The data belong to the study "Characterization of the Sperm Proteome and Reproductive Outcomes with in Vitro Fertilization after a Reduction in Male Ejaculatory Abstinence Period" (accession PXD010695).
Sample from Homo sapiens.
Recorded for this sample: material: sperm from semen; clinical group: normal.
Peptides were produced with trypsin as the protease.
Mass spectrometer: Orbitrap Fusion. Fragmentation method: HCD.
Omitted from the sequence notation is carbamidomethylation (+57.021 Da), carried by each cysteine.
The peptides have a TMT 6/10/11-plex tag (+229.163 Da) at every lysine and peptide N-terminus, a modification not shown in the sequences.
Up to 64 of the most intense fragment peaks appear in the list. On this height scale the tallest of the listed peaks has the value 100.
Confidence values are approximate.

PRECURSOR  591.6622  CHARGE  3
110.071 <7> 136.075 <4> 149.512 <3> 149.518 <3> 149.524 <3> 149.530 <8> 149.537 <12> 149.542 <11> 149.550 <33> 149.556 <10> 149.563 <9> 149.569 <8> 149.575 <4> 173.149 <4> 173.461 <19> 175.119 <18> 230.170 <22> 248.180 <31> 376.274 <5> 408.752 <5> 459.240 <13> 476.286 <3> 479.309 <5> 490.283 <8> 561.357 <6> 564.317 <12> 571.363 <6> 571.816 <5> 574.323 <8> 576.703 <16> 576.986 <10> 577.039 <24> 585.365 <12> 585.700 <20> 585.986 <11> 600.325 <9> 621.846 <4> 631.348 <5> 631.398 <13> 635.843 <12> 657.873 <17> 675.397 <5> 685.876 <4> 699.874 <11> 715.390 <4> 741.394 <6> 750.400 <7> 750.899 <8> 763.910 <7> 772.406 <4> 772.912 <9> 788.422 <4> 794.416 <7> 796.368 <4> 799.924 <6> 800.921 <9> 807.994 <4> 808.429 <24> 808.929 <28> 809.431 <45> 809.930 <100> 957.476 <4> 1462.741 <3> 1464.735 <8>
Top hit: NDKYYGAQTVR, almost certain
Chemical formula: C73[13C]8H127N19[15N]2O23; Calculated monoisotopic mass: 1771.9623 Da; Precursor mass error: +1.4 ppm; Matched intensity: 25%; Cleavages seen: 10 of 10; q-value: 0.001; Protein match: Fumarate hydratase, mitochondrial (FH, P07954); Residues: 64-74; Taxon: Homo sapiens; Specificity: one end was not made by the enzyme
Peak annotations:
175.119  y1
574.323  y5
631.348  y6
794.416  y7
957.476  y8
657.873  y9(2+)
715.390  y10(2+)
459.240  b2
408.752  b3(2+)
490.283  b4(2+)
571.816  b5(2+)
600.325  b6(2+)
635.843  b7(2+)
699.874  b8(2+)
750.400  b9(2+)
799.924  b10(2+)
741.394  b9-H2O(2+)
585.986  precursor-NH3(3+)
136.075  Y immonium
230.170  tag ion
750.899  b9(2+)+i